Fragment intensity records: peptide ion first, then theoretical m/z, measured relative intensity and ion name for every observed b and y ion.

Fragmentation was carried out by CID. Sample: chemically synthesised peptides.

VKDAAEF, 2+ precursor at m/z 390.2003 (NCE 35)
<pre>
166.0863 -> 58 = y1
228.1707 -> 11 = b2
295.1288 -> 7 = y2
307.6609 -> 7 = b6++
343.1976 -> 3 = b3
366.1660 -> 6 = y3
414.2347 -> 8 = b4
485.2718 -> 15 = b5
552.2300 -> 11 = y5
614.3144 -> 100 = b6
680.3250 -> 10 = y6
</pre>

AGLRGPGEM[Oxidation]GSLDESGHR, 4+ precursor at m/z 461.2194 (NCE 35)
<pre>
156.5926 -> 3 = y2++
175.1190 -> 5 = y1
185.1033 -> 2 = y3++
199.6292 -> 2 = b4++
228.6193 -> 11 = y4++
242.1499 -> 4 = b3
276.6663 -> 4 = b6++
293.1406 -> 14 = y5++
305.1770 -> 3 = b7++
312.1779 -> 4 = y2
319.8177 -> 1 = y9+++
350.6541 -> 8 = y6++
369.1993 -> 36 = y3
369.6983 -> 27 = b8++
398.2510 -> 14 = b4
407.1961 -> 14 = y7++
411.8437 -> 11 = y11+++
430.8508 -> 1 = y12+++
443.2160 -> 56 = b9++
450.7121 -> 15 = y8++
455.2725 -> 13 = b5
456.2314 -> 15 = y4
471.7267 -> 5 = b10++
479.2229 -> 73 = y9++
482.2089 -> 16 = y14+++
515.2427 -> 8 = b11++
534.2426 -> 37 = y15+++
552.7405 -> 51 = y10++
556.5862 -> 3 = b17+++
571.7848 -> 3 = b12++
571.9373 -> 95 = y16+++
585.2739 -> 32 = y5
590.9445 -> 100 = y17+++
609.3467 -> 8 = b7
617.2618 -> 6 = y11++
629.2982 -> 29 = b13++
645.7726 -> 10 = y12++
693.8195 -> 12 = b14++
700.3009 -> 8 = y6
722.8097 -> 3 = y14++
738.3893 -> 15 = b8
813.3849 -> 2 = y7
</pre>

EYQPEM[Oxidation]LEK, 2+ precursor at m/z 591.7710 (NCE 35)
<pre>
276.1554 -> 3 = y2
293.1132 -> 2 = b2
381.6888 -> 4 = y6++
389.2395 -> 3 = y3
421.1718 -> 6 = b3
445.7180 -> 8 = y7++
518.2245 -> 4 = b4
527.2497 -> 2 = y8++
536.2748 -> 3 = y4
665.3174 -> 2 = y5
762.3702 -> 100 = y6
890.4288 -> 7 = y7
</pre>

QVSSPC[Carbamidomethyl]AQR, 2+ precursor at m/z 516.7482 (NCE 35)
<pre>
175.1190 -> 13 = y1
228.1343 -> 27 = b2
303.1775 -> 13 = y2
315.1663 -> 3 = b3
316.1527 -> 29 = y5++
359.6687 -> 12 = y6++
374.2146 -> 16 = y3
402.1983 -> 3 = b4
403.1847 -> 19 = y7++
452.7189 -> 7 = y8++
499.2511 -> 69 = b5
534.2453 -> 11 = y4
631.2980 -> 100 = y5
659.2817 -> 3 = b6
718.3301 -> 11 = y6
730.3188 -> 6 = b7
805.3621 -> 56 = y7
858.3774 -> 5 = b8
904.4305 -> 2 = y8
</pre>

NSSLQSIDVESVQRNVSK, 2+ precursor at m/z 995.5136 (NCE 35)
<pre>
333.2133 -> 2 = y3
402.1983 -> 1 = b4
447.2562 -> 5 = y4
530.2569 -> 6 = b5
573.3173 -> 2 = y10++
603.3573 -> 16 = y5
617.2889 -> 5 = b6
630.8307 -> 4 = y11++
687.3728 -> 1 = y12++
730.3730 -> 12 = b7
731.4158 -> 29 = y6
772.3892 -> 4 = b14++
794.9181 -> 8 = y14++
829.4106 -> 6 = b15++
830.4843 -> 18 = y7
845.4000 -> 24 = b8
851.4601 -> 18 = y15++
878.9448 -> 15 = b16++
894.9761 -> 18 = y16++
917.5163 -> 59 = y8
922.4609 -> 10 = b17++
938.4922 -> 25 = y17++
944.4683 -> 9 = b9
1046.5588 -> 43 = y9
1073.5110 -> 6 = b10
1145.6273 -> 100 = y10
1160.5430 -> 4 = b11
1259.6113 -> 2 = b12
1260.6543 -> 71 = y11
1373.7383 -> 16 = y12
1387.6699 -> 1 = b13
1460.7704 -> 41 = y13
1543.7711 -> 12 = b14
1588.8290 -> 9 = y14
1657.8140 -> 9 = b15
1701.9130 -> 1 = y15
1756.8824 -> 18 = b16
1788.9451 -> 1 = y16
1843.9144 -> 2 = b17
</pre>

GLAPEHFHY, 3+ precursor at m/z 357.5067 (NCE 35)
<pre>
171.1128 -> 8 = b2
242.1499 -> 1 = b3
339.2027 -> 1 = b4
415.1850 -> 12 = y6++
450.7036 -> 100 = y7++
</pre>

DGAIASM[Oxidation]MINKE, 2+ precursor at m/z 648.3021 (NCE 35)
<pre>
244.0928 -> 35 = b3
276.1554 -> 21 = y2
357.1768 -> 31 = b4
390.1983 -> 54 = y3
391.1828 -> 9 = y6++
428.2140 -> 25 = b5
470.2173 -> 3 = y8++
503.2824 -> 16 = y4
515.2460 -> 8 = b6
526.7594 -> 18 = y9++
562.2780 -> 6 = y10++
574.7756 -> 72 = b11++
590.7887 -> 20 = y11++
634.3229 -> 19 = y5
662.2814 -> 11 = b7
781.3583 -> 12 = y6
793.3219 -> 32 = b8
868.3903 -> 49 = y7
906.4059 -> 100 = b9
939.4274 -> 86 = y8
1020.4489 -> 61 = b10
1052.5115 -> 17 = y9
1148.5438 -> 20 = b11
</pre>

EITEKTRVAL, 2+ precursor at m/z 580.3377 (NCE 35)
<pre>
203.1390 -> 4 = y2
243.1339 -> 8 = b2
344.1816 -> 12 = b3
429.7376 -> 17 = b7++
458.3085 -> 21 = y4
459.2744 -> 100 = y8++
473.2242 -> 8 = b4
479.2718 -> 29 = b8++
514.7904 -> 62 = b9++
515.8164 -> 50 = y9++
559.3562 -> 50 = y5
687.4512 -> 38 = y6
816.4938 -> 21 = y7
858.4680 -> 4 = b7
917.5414 -> 29 = y8
</pre>

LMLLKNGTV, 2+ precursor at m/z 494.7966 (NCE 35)
<pre>
219.1339 -> 2 = y2
245.1318 -> 39 = b2
358.2159 -> 20 = b3
372.7343 -> 17 = y7++
390.1983 -> 3 = y4
436.2571 -> 40 = b8++
438.2546 -> 13 = y8++
471.3000 -> 19 = b4
518.2933 -> 21 = y5
599.3949 -> 1 = b5
631.3774 -> 37 = y6
744.4614 -> 100 = y7
770.4593 -> 2 = b7
871.5070 -> 14 = b8
875.5019 -> 6 = y8
</pre>

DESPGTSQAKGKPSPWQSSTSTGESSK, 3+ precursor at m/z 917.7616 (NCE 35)
<pre>
321.1768 -> 10 = y3
332.1089 -> 3 = b3
485.7198 -> 7 = y10++
486.1831 -> 7 = b5
507.2409 -> 10 = y5
608.2886 -> 7 = y6
674.2628 -> 3 = b7
691.3151 -> 45 = y13++
695.3206 -> 10 = y7
783.3575 -> 59 = y15++
796.3683 -> 24 = y8
802.3214 -> 14 = b8
827.3970 -> 7 = b16++
847.4050 -> 17 = y16++
873.3585 -> 59 = b9
875.9158 -> 69 = y17++
883.4003 -> 31 = y9
891.4263 -> 17 = b17++
939.9633 -> 31 = y18++
970.4324 -> 55 = y10
975.4818 -> 38 = y19++
1001.4534 -> 7 = b10
1039.5111 -> 21 = y20++
1058.4749 -> 7 = b11
1083.0271 -> 28 = y21++
1098.4910 -> 21 = y11
1133.5509 -> 10 = y22++
1162.0616 -> 28 = y23++
1186.5698 -> 31 = b12
1210.5880 -> 100 = y24++
1216.0541 -> 17 = b24++
1254.1040 -> 10 = y25++
1284.5702 -> 10 = y12
1303.0861 -> 7 = b26++
1370.6547 -> 10 = b14
1381.6230 -> 21 = y13
1468.6550 -> 3 = y14
1565.7078 -> 17 = y15
</pre>

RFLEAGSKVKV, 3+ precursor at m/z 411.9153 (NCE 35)
<pre>
246.1812 -> 3 = y2
273.6554 -> 2 = b4++
280.6920 -> 4 = y5++
304.1768 -> 5 = b2
309.2027 -> 13 = y6++
337.6847 -> 1 = b6++
345.2496 -> 100 = y3
381.2007 -> 2 = b7++
417.2609 -> 12 = b3
473.3446 -> 4 = y4
494.7823 -> 15 = b9++
539.3188 -> 1 = y10++
546.3035 -> 77 = b4
558.8298 -> 33 = b10++
560.3766 -> 9 = y5
617.3981 -> 20 = y6
674.3621 -> 4 = b6
688.4352 -> 6 = y7
761.3940 -> 3 = b7
889.4890 -> 4 = b8
988.5574 -> 3 = b9
</pre>

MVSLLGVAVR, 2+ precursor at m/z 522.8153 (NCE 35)
<pre>
175.1190 -> 3 = y1
231.1162 -> 16 = b2
274.1874 -> 13 = y2
318.1482 -> 5 = b3
345.2245 -> 19 = y3
407.7609 -> 2 = y8++
431.2323 -> 9 = b4
444.2929 -> 12 = y4
501.3144 -> 100 = y5
544.3163 -> 39 = b5
601.3378 -> 8 = b6
614.3984 -> 32 = y6
700.4062 -> 11 = b7
727.4825 -> 8 = y7
771.4433 -> 12 = b8
814.5145 -> 79 = y8
870.5117 -> 6 = b9
913.5829 -> 4 = y9
</pre>

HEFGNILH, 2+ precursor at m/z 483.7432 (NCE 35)
<pre>
156.0768 -> 46 = y1
248.6475 -> 21 = y4++
267.1088 -> 43 = b2
269.1608 -> 14 = y2
349.6665 -> 1 = b6++
382.2449 -> 3 = y3
414.1772 -> 5 = b3
415.2138 -> 1 = y7++
471.1987 -> 1 = b4
553.3093 -> 12 = y5
585.2416 -> 6 = b5
698.3256 -> 25 = b6
700.3777 -> 76 = y6
811.4097 -> 100 = b7
829.4203 -> 22 = y7
</pre>

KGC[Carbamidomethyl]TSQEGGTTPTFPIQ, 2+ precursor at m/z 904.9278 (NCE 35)
<pre>
357.2133 -> 42 = y3
504.2816 -> 11 = y4
605.3293 -> 2 = y5
662.2927 -> 3 = b6
702.3821 -> 49 = y6
726.8248 -> 5 = b14++
775.3512 -> 8 = b15++
791.3352 -> 7 = b7
803.4298 -> 12 = y7
831.8932 -> 28 = b16++
848.3567 -> 4 = b8
961.4989 -> 2 = y9
1006.4258 -> 12 = b10
1018.5204 -> 5 = y10
1107.4735 -> 58 = b11
1147.5630 -> 2 = y11
1275.6216 -> 1 = y12
1305.5740 -> 12 = b13
1452.6423 -> 100 = b14
1662.7792 -> 2 = b16
</pre>